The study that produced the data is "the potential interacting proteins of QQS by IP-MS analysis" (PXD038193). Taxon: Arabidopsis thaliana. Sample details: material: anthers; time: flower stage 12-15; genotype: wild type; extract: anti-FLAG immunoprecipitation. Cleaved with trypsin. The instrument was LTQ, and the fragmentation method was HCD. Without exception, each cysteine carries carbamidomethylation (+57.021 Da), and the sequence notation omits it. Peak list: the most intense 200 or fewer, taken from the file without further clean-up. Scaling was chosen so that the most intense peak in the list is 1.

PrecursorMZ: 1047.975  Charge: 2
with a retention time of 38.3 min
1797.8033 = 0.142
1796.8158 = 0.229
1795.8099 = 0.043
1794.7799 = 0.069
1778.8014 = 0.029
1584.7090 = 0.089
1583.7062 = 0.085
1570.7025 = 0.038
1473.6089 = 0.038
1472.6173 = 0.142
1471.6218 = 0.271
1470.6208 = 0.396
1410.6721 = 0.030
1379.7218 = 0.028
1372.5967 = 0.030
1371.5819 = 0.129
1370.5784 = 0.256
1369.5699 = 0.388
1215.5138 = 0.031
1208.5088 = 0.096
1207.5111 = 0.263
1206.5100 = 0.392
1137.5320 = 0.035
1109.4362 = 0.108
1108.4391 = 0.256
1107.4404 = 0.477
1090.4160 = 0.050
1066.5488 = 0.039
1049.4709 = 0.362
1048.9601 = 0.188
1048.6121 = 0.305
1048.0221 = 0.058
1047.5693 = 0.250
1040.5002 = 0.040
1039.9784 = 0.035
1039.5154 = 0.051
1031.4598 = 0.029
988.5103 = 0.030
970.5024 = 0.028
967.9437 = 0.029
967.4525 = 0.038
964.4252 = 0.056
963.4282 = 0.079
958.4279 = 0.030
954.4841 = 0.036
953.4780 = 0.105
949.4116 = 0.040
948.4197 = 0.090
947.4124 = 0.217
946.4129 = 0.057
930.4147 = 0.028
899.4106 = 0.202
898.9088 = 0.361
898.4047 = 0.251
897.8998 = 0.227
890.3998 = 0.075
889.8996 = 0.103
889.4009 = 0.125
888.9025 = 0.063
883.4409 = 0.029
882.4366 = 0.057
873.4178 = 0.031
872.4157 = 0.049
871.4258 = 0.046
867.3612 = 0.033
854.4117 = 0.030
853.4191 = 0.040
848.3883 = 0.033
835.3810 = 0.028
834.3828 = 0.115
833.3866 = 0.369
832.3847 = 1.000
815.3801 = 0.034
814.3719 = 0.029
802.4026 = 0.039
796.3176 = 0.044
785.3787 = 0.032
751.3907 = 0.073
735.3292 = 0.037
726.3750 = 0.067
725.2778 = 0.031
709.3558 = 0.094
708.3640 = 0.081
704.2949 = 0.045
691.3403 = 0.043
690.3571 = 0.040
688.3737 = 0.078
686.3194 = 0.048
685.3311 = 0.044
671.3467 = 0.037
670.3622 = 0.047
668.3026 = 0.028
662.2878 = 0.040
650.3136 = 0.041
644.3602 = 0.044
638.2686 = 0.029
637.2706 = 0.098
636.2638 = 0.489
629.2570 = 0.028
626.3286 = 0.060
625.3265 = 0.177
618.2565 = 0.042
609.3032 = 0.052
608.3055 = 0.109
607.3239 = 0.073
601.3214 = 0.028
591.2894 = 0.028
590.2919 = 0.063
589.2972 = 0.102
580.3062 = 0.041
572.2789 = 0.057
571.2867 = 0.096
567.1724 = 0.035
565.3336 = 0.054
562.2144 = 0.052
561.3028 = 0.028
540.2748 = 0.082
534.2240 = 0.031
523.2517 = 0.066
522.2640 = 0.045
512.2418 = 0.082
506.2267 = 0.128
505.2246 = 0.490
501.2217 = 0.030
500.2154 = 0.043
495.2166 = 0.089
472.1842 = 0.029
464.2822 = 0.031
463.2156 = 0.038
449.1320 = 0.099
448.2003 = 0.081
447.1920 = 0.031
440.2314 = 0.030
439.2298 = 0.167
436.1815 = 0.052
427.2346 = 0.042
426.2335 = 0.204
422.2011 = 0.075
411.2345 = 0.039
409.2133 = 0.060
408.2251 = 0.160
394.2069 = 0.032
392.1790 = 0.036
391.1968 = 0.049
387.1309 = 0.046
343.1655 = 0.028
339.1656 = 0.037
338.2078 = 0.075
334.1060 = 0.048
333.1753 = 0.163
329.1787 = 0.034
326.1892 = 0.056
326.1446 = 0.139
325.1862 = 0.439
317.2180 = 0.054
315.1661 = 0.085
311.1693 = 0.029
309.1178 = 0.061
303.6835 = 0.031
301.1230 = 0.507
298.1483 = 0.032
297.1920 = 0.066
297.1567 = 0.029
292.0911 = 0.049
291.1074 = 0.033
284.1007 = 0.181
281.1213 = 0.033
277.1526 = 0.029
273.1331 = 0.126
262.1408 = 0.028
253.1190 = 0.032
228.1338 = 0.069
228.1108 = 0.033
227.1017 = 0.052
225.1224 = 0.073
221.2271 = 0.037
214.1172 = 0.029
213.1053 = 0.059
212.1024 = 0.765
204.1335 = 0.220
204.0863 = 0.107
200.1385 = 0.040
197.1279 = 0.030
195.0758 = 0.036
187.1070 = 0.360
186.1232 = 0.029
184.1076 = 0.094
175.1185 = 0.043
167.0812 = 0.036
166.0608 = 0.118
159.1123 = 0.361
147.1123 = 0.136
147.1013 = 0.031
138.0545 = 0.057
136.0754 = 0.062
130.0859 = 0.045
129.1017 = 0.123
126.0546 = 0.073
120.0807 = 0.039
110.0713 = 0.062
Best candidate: SVNPNLTYVCDPVMGDEGK, secure, 99%
Modified residues: only the fixed ones; Explained intensity: 65%; Backbone bonds with an ion: 16 of 18; Organism: Arabidopsis thaliana; Observed mass: 2093.935 Da; Stretches of unproven order: S1-V2, P4-N5
Annotated peaks:
129.1017,y1-H2O
130.0859,y1-NH3
136.0754,Imm-Y
147.1123,y1
159.1123,a2
184.1076,internal-NP-CO
186.1232,y2-H2O
187.1070,b2
197.1279,internal-PV
200.1385,internal-NL-CO
204.1335,y2
212.1024,internal-NP
213.1053,internal-NP 13C
214.1172,internal-VN
228.1338,internal-NL
311.1693,internal-VNP
315.1661,y3-H2O
325.1862,internal-PNL
326.1446,internal-NPN
326.1892,internal-PNL 13C
329.1787,internal-NLT
333.1753,y3
426.2335,internal-PNLT
427.2346,internal-PNLT 13C
439.2298,internal-NPNL
440.2314,internal-NPNL 13C
448.2003,y4
472.1842,internal-VCDP
495.2166,b5-NH3
500.2154,internal-PVMGD
501.2217,internal-PVMGD 13C
505.2246,y5
506.2267,y5 13C
512.2418,b5
589.2972,internal-PNLTY
607.3239,b6-H2O
608.3055,b6-NH3
609.3032,b6-NH3 13C
618.2565,y6-H2O
625.3265,b6
626.3286,b6 13C
629.2570,internal-PVMGDE
636.2638,y6
637.2706,y6 13C
638.2686,y6 13C2
708.3640,b7-H2O
709.3558,b7-NH3
726.3750,b7
735.3292,y7
814.3719,y8-H2O
832.3847,y8
833.3866,y8 13C
834.3828,y8 13C2
835.3810,y8 13C3
871.4258,b8-H2O
872.4157,b8-NH3
873.4178,b8-NH3 13C
888.9025,y16-H2O²⁺
889.4009,y16-H2O²⁺ 13C
889.8996,y16-H2O²⁺ 13C2
890.3998,y16-H2O²⁺ 13C3
897.8998,y16²⁺
898.4047,y16²⁺ 13C
898.9088,y16²⁺ 13C2
899.4106,y16²⁺ 13C3
946.4129,y17-NH3²⁺
947.4124,y9
948.4197,y9 13C
970.5024,b9-H2O
988.5103,b9
1090.4160,y10-NH3
1107.4404,y10
1108.4391,y10 13C
1109.4362,y10 13C2
1206.5100,y11
1207.5111,y11 13C
1208.5088,y11 13C2
1369.5699,y12
1370.5784,y12 13C
1371.5819,y12 13C2
1372.5967,y12 13C3
1470.6208,y13
1471.6218,y13 13C
1472.6173,y13 13C2
1473.6089,y13 13C3
1583.7062,y14
1584.7090,y14 13C